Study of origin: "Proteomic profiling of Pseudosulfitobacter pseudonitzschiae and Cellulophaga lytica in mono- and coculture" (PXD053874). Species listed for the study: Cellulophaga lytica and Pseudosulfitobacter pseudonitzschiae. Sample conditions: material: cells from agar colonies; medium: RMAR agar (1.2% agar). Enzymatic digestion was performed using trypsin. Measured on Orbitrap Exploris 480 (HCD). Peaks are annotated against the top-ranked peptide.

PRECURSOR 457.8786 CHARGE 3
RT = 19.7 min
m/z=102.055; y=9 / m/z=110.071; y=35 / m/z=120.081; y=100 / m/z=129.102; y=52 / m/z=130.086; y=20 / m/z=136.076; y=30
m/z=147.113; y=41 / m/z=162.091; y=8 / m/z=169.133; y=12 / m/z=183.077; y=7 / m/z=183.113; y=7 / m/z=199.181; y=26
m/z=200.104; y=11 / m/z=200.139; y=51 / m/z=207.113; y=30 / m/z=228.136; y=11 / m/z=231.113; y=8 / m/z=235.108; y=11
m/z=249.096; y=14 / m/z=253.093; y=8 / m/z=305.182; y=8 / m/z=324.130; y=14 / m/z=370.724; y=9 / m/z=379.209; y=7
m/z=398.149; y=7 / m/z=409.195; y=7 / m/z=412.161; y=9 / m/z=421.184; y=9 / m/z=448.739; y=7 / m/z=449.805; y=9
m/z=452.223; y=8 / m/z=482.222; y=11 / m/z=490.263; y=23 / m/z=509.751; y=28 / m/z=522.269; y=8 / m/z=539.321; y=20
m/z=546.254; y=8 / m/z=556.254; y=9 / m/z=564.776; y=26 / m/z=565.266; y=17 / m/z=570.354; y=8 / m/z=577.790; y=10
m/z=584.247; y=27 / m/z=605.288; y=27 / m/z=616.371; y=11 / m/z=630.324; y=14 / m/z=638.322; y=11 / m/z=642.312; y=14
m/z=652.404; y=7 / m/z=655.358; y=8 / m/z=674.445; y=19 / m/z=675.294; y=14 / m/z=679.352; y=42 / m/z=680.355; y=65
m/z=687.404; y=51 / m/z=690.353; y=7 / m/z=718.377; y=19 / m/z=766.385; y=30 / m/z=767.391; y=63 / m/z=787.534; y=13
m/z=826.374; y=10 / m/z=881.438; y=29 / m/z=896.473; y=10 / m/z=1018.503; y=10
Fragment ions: E immonium = 102.06, H immonium = 110.07, y1-18 = 129.10, y1-17 = 130.09, Y immonium = 136.08, y1 = 147.11, b2 = 253.09, b3 = 324.13, y3 = 409.20, b4 = 421.18, b8^2+ = 482.22, y4 = 546.25, a5 = 556.25, b5 = 584.25, y5 = 675.29, b7 = 826.37
Putative peptide: HN[+0.9840]APYIEHMMK
Probability correct: 98%
PTMs: deamidation on N2 | Chemical formula: C60H90N16O17S2 | Theoretical neutral mass: 1370.6111 Da | Explained intensity: 24% | Bonds covered: 8 of 10 | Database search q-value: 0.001 | From protein: Nitroreductase (Celly_2865, F0RBN2) | Measured neutral mass: 1370.614 Da | Order taken from the database: H1-N2